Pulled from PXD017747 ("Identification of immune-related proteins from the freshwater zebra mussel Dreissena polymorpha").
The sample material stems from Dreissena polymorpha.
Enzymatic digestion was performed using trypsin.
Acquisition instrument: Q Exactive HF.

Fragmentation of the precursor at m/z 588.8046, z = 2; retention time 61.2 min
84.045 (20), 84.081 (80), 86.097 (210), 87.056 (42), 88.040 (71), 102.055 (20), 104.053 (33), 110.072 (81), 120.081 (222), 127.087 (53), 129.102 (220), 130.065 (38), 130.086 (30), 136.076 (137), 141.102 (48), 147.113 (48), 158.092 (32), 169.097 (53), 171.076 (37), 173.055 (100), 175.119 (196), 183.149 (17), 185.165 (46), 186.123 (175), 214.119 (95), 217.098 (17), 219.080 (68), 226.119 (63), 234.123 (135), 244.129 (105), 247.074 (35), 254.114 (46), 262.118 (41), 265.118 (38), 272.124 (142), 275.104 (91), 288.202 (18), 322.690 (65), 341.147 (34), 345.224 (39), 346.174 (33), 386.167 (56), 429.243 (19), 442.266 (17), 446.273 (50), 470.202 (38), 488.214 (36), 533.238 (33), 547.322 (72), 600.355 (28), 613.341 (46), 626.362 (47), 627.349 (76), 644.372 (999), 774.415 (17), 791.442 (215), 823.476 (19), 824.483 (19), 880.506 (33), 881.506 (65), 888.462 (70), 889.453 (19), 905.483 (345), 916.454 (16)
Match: DGVNFPTTGLR
Confidence in the match: confident
Modifications: none | Share of listed intensity explained: 70% | Backbone bonds with an ion: 9 of 10 | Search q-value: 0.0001 | From protein: protein-tyrosine-phosphatase (DPMN_144860, A0A9D4IWY6) | Position in protein: 133-143 | Protein's organism: Dreissena polymorpha | Neutral mass: 1175.595 Da | Order taken from the database: D1-G2
Explained peaks: y1 +R at 175.119, y2 +L at 288.202, y3 +G at 345.224, y4 +T at 446.273, y5 +T at 547.322, y6 +P at 644.372, y6^2 at 322.690, y7 +F at 791.442, y8 +N at 905.483, b2 +DG at 173.055, b3 +V at 272.124, b4 +N at 386.167, b5 +F at 533.238, y1-17 at 158.092, y4-17 at 429.243, y6-18 at 626.362, y6-17 at 627.349, y7-17 at 774.415, y8-17 at 888.462, b3-18 at 254.114, a1 at 88.040, a3 at 244.129, internal VN-28 at 186.123, internal VN at 214.119, internal NF-28 at 234.123, internal NF at 262.118, internal FPT at 346.174, L/I immonium at 86.097, N immonium at 87.056, F immonium at 120.081